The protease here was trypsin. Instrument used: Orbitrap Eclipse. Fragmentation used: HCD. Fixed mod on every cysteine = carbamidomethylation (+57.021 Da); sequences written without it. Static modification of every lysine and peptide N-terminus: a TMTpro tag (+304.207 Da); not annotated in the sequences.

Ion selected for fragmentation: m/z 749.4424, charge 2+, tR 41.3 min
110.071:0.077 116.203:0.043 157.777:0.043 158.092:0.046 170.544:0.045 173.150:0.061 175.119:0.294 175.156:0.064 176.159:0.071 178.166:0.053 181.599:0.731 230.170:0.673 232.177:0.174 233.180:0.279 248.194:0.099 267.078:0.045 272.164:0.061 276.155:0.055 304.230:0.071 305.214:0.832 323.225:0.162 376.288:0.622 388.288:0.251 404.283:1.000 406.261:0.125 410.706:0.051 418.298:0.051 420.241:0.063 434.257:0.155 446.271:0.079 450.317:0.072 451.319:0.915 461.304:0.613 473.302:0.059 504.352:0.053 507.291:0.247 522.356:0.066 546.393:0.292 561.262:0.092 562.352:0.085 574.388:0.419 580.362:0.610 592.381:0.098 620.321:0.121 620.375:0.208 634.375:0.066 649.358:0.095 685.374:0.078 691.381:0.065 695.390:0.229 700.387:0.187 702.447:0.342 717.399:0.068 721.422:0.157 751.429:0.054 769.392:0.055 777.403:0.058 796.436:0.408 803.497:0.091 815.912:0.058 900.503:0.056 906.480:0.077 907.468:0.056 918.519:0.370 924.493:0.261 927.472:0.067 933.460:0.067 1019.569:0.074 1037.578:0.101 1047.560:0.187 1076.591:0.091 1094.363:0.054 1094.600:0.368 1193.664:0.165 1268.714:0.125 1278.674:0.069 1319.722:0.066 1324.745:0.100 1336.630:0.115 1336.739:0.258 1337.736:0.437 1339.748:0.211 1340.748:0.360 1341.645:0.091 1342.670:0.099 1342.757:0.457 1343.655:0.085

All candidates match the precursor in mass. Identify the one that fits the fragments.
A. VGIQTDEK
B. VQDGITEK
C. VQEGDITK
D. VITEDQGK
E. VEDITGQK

It's A: VGIQTDEK.

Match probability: 0.99
Peaks accounted for: b1 = 404.28 | y1 = 451.32 | whole tag = 305.21 | a1 = 376.29 | b2 = 461.30 | y2 = 580.36 | b3 = 574.39 | y4 = 796.44 | b6 = 918.52 | y7 = 1094.60 | b4 = 702.45 | a3 = 546.39 | y5 = 924.49 | y3 = 695.39 | b7 = 1047.56 | y6 = 1037.58 | b5 = 803.50 | y7-H2O = 1076.59 | y2-H2O = 562.35 | y5-H2O = 906.48 | y6-H2O = 1019.57 | y5-NH3 = 907.47 | b6-H2O = 900.50